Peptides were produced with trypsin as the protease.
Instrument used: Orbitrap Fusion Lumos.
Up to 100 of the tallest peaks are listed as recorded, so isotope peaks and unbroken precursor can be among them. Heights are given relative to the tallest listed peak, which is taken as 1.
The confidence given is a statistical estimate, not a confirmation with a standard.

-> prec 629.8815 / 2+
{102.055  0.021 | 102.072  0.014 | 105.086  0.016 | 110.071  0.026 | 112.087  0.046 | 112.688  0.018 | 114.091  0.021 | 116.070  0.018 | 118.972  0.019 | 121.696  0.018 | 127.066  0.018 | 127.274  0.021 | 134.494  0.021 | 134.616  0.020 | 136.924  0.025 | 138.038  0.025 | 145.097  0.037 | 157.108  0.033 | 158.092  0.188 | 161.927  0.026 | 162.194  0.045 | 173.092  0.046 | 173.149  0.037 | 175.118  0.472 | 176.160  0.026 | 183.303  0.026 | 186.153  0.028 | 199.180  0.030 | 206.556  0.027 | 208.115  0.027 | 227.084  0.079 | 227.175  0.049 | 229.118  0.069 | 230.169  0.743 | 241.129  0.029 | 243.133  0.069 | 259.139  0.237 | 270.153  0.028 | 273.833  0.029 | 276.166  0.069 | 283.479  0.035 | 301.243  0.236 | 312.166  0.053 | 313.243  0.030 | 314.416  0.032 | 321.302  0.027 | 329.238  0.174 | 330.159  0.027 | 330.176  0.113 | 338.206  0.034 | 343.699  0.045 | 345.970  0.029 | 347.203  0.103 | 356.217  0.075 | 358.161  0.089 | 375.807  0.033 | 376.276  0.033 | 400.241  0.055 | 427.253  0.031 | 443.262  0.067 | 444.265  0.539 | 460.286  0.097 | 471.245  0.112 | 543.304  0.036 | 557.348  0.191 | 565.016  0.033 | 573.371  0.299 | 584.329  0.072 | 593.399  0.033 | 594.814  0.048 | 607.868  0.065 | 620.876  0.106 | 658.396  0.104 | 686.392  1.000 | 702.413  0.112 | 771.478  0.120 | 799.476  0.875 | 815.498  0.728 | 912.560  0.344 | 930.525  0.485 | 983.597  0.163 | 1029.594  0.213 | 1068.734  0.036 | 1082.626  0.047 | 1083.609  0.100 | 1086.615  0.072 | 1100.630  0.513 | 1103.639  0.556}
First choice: [+229.1629]-VDIELLATR (prob. 0.99)
PTMs: a TMT 6/10/11-plex tag on the N-terminus
Elemental formula: C53[13C]4H100N13[15N]O17
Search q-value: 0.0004
Residues the ladder does not order: none
Peak assignments: Imm-E = 102.055, Imm-R-NH3 = 112.087, AT-CO internal = 145.097, y1-H2O = 157.108, y1-NH3 = 158.092, AT internal = 173.092, y1 = 175.118, LL-CO internal = 199.180, LL internal = 227.175, DI internal = 229.118, tag ion = 230.169, IE internal = 243.133, y2-NH3 = 259.139, y2 = 276.166, a1 = 301.243, b1 = 329.238, y3-NH3 = 330.176, IEL-H2O internal = 338.206, y3 = 347.203, IEL internal = 356.217, DIE internal = 358.161, ELLA internal = 427.253, y4-NH3 = 443.262, b2 = 444.265, y4 = 460.286, DIEL internal = 471.245, b3 = 557.348, y5 = 573.371, parent-H2O++ = 620.876, a4 = 658.396, b4 = 686.392, y6 = 702.413, a5 = 771.478, b5 = 799.476, y7 = 815.498, b6 = 912.560, y8 = 930.525, b7 = 983.597